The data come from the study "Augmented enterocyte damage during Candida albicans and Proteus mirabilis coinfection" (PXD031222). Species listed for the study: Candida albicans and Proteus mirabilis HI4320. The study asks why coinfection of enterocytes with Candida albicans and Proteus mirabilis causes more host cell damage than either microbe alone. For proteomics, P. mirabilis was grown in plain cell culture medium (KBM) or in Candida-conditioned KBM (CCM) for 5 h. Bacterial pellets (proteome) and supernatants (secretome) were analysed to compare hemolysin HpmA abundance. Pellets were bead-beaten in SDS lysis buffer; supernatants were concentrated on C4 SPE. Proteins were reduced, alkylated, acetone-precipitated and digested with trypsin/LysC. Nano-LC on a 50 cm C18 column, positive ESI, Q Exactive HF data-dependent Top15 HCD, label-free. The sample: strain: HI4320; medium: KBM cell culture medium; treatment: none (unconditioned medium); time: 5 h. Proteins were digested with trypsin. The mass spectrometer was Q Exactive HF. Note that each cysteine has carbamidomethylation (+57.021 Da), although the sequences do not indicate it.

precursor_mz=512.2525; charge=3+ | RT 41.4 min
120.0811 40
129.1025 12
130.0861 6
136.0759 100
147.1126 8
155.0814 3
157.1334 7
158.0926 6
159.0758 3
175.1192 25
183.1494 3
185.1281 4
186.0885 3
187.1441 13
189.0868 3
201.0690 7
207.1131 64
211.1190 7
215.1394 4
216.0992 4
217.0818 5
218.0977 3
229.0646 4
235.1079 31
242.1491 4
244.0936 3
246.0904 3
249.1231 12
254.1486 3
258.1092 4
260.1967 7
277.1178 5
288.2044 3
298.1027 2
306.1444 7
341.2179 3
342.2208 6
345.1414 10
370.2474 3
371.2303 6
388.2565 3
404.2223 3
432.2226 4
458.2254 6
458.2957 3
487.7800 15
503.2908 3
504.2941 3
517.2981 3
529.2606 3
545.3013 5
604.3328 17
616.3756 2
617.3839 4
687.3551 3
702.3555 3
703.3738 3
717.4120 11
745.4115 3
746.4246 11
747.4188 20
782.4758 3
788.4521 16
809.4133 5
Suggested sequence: MNEADARPTNFIR - almost certain
Theoretical neutral mass: 1533.7358 Da
Mass error: -0.1 ppm
Explained intensity: 22%
Bond coverage: 7 of 12
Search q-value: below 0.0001
Protein: Glutamine--tRNA ligase (glnS, B4EV71)
Residues: 1-13
Protein's organism: Proteus mirabilis
Annotated peaks:
120.0811	F immonium
158.0926	y1-NH3
175.1192	y1
218.0977	a2
229.0646	b2-NH3
246.0904	b2
258.1092	int. ADA
288.2044	y2
487.7800	y8++
545.3013	y9++
702.3555	y12++
747.4188	y6
Likely also present: AYALSEQLK (2+), giving y1 147.1126, b2 235.1079, y2 260.1967, b3 306.1444, y3 388.2565, y4 517.2981, y5 604.3328, y6 717.4120, y7 788.4521